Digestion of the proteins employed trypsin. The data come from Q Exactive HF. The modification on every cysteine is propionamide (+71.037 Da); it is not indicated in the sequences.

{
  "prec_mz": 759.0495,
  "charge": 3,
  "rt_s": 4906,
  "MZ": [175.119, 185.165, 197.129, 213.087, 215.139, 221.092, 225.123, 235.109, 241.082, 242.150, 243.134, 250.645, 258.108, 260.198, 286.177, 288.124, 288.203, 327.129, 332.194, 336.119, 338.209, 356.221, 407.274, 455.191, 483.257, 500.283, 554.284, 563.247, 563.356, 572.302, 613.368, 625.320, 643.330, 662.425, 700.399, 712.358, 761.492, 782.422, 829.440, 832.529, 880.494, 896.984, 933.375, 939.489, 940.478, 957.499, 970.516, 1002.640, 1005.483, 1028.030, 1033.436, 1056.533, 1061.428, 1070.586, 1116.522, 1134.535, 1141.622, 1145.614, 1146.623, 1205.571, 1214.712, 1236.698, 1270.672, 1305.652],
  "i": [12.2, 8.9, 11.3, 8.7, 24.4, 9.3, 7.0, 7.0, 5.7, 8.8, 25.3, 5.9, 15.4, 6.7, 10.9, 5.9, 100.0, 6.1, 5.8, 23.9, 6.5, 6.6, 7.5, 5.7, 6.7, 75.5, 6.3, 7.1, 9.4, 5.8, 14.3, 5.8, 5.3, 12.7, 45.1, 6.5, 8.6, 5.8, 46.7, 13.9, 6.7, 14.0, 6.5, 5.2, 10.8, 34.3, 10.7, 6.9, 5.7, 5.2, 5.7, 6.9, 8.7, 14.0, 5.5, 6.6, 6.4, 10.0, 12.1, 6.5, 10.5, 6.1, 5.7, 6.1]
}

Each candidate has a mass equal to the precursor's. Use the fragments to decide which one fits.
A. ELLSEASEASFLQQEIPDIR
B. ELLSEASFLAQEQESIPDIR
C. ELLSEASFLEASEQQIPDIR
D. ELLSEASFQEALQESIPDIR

D = ELLSEASFQEALQESIPDIR.

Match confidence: almost certain
Interpreted peaks: 288.203 (y2+), 500.283 (y4+), 829.440 (y7+), 700.399 (y6+), 957.499 (y8+), 243.134 (b2+), 215.139 (a2+), 258.108 (internal QE), 613.368 (y5+), 1070.586 (y9+), 175.119 (y1+), 940.478 (y8-NH3+), 242.150 (internal LQ), 213.087 (internal PD), 235.109 (internal SF), 225.123 (b2-H2O+), 483.257 (y4-NH3+), 356.221 (b3+), 1134.535 (b10+), 1205.571 (b11+), 712.358 (b7-H2O+), 338.209 (b3-H2O+), 1141.622 (y10+), 554.284 (b5-H2O+), 250.645 (y4++), 625.320 (b6-H2O+), 1005.483 (b9+), 1270.672 (y11+), 1116.522 (b10-H2O+), 643.330 (b6+), 939.489 (y8-H2O+)